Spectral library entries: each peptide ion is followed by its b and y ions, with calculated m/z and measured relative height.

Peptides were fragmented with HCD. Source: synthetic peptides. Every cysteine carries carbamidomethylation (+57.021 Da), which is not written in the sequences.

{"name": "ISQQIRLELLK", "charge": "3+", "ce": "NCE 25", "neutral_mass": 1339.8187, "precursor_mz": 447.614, "mz": [147.113, 201.123, 260.197, 442.800, 484.780, 506.829, 570.859, 614.375, 968.552, 1081.636], "ab": [30, 30, 10, 10, 10, 30, 220, 999, 20, 20], "ann": ["y1", "b2", "y2", "y7^2+", "b8^2+", "y8^2+", "y9^2+", "y10^2+", "b8", "b9"]}

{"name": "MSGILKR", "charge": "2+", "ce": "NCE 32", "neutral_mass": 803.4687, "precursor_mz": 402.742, "mz": [175.119, 219.080, 265.195, 276.101, 293.705, 303.214, 337.221, 416.298, 529.382, 586.404, 673.436], "ab": [210, 120, 30, 60, 130, 80, 290, 310, 80, 569, 999], "ann": ["y1", "b2", "y4^2+", "b3", "y5^2+", "y2", "y6^2+", "y3", "y4", "y5", "y6"]}

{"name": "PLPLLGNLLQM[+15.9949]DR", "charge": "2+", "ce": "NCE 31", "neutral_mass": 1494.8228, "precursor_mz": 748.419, "mz": [175.119, 211.144, 290.146, 308.197, 421.281, 437.181, 534.365, 538.282, 565.240, 594.824, 643.350, 678.324, 699.892, 791.408, 818.513, 905.451, 962.472, 1075.556, 1188.641, 1285.693], "ab": [60, 609, 20, 70, 130, 50, 60, 60, 140, 20, 999, 200, 50, 80, 30, 110, 579, 380, 90, 310], "ann": ["y1", "b2", "y2", "b3", "b4", "y3", "b5", "y9^2+", "y4", "y10^2+", "y11^2+", "y5", "y12^2+", "y6", "b8", "y7", "y8", "y9", "y10", "y11"]}